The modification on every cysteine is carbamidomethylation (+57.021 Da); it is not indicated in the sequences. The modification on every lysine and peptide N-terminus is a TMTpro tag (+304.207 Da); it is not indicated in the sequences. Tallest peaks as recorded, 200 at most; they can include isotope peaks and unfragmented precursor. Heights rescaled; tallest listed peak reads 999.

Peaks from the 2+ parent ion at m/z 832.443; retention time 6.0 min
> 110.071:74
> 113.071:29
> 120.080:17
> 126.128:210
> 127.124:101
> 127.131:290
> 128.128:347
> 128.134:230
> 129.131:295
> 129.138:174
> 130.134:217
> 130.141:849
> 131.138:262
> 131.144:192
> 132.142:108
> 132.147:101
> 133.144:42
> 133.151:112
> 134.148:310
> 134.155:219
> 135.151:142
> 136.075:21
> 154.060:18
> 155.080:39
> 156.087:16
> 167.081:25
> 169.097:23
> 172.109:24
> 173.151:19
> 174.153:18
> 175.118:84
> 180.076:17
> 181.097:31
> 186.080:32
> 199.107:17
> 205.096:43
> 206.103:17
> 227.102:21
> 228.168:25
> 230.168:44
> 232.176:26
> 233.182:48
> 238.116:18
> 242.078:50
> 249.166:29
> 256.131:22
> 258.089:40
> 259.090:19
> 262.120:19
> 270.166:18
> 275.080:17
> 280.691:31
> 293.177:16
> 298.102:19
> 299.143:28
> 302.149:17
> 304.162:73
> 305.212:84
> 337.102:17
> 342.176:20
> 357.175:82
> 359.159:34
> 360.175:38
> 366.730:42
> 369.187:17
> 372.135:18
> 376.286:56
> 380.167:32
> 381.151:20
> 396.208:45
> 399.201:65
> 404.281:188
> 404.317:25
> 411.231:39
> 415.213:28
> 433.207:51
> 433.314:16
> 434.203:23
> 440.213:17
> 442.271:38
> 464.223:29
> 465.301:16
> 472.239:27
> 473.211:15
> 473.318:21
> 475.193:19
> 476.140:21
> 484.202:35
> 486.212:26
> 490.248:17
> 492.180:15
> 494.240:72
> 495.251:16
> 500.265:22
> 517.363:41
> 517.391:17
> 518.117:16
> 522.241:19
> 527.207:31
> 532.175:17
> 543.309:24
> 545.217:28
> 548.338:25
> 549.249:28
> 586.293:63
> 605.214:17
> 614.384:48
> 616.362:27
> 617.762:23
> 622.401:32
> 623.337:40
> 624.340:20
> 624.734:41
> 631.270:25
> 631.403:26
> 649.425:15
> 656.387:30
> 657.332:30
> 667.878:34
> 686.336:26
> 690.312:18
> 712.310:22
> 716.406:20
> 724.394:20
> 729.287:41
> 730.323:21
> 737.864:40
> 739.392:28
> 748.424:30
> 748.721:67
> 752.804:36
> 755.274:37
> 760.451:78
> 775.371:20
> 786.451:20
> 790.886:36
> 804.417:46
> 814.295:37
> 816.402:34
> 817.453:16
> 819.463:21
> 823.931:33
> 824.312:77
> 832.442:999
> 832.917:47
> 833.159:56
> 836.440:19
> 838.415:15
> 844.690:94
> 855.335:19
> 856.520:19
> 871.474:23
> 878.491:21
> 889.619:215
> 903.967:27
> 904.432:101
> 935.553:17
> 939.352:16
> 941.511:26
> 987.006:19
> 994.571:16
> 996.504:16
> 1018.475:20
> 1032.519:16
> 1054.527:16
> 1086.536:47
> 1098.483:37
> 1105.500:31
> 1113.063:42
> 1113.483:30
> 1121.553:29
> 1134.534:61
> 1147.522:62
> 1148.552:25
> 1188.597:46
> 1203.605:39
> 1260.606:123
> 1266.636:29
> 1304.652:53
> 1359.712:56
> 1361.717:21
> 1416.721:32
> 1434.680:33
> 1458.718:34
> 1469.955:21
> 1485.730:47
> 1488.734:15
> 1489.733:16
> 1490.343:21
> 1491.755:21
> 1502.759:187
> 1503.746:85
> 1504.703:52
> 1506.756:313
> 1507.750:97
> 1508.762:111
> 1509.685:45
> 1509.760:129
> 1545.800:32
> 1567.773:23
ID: VINEITQEEER
Reliability: 99%
Molecular formula: C64[13C]7H119N17[15N]2O26 | Calculated monoisotopic mass: 1662.8749 Da | Explained intensity: 52% | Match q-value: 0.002 | Protein: Anoctamin-6 (ANO6, Q4KMQ2) | Taxon: Homo sapiens | Observed mass: 1662.871 Da | Termini: one end was not made by the enzyme
Peak labels: tag reporter (126.128), tag reporter (127.124), tag reporter (127.131), tag reporter (128.128), tag reporter (128.134), tag reporter (129.131), tag reporter (129.138), tag reporter (130.134), tag reporter (130.141), tag reporter (131.138), tag reporter (131.144), tag reporter (132.142), tag reporter (132.147), tag reporter (133.144), tag reporter (133.151), tag reporter (134.148), tag reporter (134.155), tag reporter (135.151), y1 (175.118), y2 (304.162), intact tag (305.212), a1 (376.286), b1 (404.281), y3 (433.207), b2 (517.363), y4-NH3 (545.217), b3-NH3 (614.384), b3 (631.403), y5 (690.312), b4 (760.451), parent-NH3++ (823.931), parent++ (832.442), b5-NH3 (856.520), y7 (904.432), y9 (1147.522), y10 (1260.606)

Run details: The origin of the sample is Homo sapiens. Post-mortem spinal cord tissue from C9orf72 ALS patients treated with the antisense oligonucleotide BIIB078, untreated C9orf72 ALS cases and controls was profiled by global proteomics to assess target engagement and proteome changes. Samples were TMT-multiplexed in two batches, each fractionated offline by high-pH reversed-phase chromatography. Experimental condition: run type: fraction series; material: spinal cord tissue; extract: high-pH reversed-phase peptide fraction; fraction: 43. enzyme=trypsin. Fragment spectra were generated by HCD and measured on Orbitrap Astral.